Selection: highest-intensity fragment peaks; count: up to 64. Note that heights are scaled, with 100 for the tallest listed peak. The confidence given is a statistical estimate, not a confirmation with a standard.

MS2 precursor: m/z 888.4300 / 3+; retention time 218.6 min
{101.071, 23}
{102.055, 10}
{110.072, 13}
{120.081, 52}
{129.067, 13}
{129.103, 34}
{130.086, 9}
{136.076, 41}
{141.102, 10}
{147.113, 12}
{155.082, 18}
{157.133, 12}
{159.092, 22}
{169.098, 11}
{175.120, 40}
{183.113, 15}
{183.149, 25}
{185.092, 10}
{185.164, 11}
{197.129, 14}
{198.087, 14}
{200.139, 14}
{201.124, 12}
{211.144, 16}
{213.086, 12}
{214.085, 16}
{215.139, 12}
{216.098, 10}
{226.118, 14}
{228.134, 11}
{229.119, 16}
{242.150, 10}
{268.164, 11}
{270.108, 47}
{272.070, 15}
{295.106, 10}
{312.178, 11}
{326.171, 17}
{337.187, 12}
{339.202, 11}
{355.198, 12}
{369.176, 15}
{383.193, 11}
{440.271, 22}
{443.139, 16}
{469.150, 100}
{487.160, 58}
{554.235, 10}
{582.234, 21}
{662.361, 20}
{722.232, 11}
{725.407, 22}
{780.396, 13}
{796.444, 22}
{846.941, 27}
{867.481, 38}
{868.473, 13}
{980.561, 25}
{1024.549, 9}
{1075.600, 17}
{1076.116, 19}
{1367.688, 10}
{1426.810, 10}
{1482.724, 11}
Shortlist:
#1 (pyro)-QC(cam)NTLAWNPLDSNWLAAGLDKHR (prob. 99%)
Mods: cyclisation to pyroglutamate on the N-terminus and carbamidomethylation on C2 | Formula: C117H175N35O35S | Monoisotopic mass: 2662.2711 Da | Precursor mass error: -1.1 ppm | Share of listed intensity explained: 41% | Bond coverage: 11 of 22 | Source protein: GATOR2 complex protein MIOS (MIOS, Q9NXC5) | Precursor neutral mass: 2662.268 Da | Order taken from the database: Q1-C2, N3-T4, L5-N8, P9-L10, D11-W14, G18-D20
Fragment matches: b4-H2O at 469.150; b4 at 487.160; y1 at 175.120; y8 at 867.481; y15++ at 846.941; y9 at 980.561; imm(Q) at 101.071; y7 at 796.444; y3 at 440.271; imm(W) at 159.092; y6 at 725.407; b5-H2O at 582.234; internal-PLD at 326.171; b2 at 272.070; imm(H) at 110.072; y2 at 312.178; y13 at 1482.724; internal-AGL at 242.150

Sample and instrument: The sample originates from Homo sapiens. Experimental condition: material: peripheral blood mononuclear cells; treatment: inflammatory stimulation; extract: nuclear proteins; method: Q Exactive LC-MS/MS. Protein cleavage by trypsin. MS2 fragmentation method: HCD.